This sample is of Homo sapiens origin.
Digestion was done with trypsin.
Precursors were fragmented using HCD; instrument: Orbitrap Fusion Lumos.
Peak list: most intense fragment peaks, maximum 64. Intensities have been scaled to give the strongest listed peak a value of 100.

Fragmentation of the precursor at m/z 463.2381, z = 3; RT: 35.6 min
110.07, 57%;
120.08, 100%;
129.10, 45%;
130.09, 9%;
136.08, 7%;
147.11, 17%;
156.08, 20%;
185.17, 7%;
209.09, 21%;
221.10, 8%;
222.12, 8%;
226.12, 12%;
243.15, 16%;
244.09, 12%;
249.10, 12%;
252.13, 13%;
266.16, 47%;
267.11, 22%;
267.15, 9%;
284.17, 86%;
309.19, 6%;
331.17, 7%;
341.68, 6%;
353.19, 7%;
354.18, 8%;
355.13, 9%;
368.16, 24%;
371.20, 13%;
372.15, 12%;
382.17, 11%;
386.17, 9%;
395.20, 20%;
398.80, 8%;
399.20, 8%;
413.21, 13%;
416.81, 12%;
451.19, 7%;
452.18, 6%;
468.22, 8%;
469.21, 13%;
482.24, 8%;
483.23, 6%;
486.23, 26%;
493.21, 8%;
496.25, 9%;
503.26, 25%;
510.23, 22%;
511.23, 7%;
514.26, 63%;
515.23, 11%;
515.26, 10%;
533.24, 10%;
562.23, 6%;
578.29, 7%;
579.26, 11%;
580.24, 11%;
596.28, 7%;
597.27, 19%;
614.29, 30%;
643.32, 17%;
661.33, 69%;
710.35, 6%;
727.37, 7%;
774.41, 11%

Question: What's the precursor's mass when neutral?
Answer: 1386.692 Da = 3 × (m/z − 1.00728).

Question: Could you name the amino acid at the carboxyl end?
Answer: K, that is, lysine.

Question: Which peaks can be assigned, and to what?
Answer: y1 +K 147.11 | y2 +H 284.17 | y3 +E 413.21 | y4 +T 514.26 | y5 +F 661.33 | y5²⁺ 331.17 | y6 +L 774.41 | b2 +NK 243.15 | b3 +Q 371.20 | b4 +D 486.23 | b5 +Q 614.29 | b6 +L 727.37 | y1-H2O 129.10 | y1-NH3 130.09 | y2-H2O 266.16 | y2-NH3 267.15 | y3-H2O 395.20 | y4-H2O 496.25 | y5-H2O 643.32 | b2-NH3 226.12 | b3-H2O 353.19 | b3-NH3 354.18 | b4-H2O 468.22 | b5-H2O 596.28 | b5-NH3 597.27 | b6-NH3 710.35 | internal QD 244.09 | internal EH-H2O 249.10 | internal EH 267.11 | internal TEH 368.16 | internal QDQ 372.15 | immonium H 110.07 | immonium F 120.08

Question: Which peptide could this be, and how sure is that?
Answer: NKQDQLFTEHK
Estimated confidence: secure, 99%
Next best: none